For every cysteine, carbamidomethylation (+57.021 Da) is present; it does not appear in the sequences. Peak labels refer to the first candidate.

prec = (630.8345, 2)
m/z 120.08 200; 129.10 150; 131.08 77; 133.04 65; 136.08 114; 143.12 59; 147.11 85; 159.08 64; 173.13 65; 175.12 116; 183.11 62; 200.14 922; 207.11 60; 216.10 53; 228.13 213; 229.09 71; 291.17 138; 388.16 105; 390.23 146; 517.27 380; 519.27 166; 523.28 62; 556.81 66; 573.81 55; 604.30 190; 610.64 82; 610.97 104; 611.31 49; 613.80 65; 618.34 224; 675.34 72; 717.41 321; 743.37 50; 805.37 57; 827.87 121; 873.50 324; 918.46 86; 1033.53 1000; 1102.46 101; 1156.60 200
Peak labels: y1-H2O 129.10, C(cam) immonium 133.04, y1 147.11, a2 200.14, b2 228.13, y3 291.17, b3 388.16, y4 390.23, y9++ 517.27, y5 519.27, y10++ 573.81, y6 618.34, y7 717.41, y8 873.50, y9 1033.53
Match: NICK[Formyl]VVEVGSK
ID confidence: fairly high
Bonds covered: 9 of 10 | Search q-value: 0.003 | Protein match: Pyruvate kinase PKM (PKM, P14618) | Position in protein: 163-173 | Residues whose order the peaks leave open: G9-S10

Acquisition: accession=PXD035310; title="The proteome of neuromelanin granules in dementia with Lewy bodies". Source species: Homo sapiens. Peptides were produced with trypsin as the protease. Spectra from Orbitrap Fusion Lumos, fragmentation method HCD.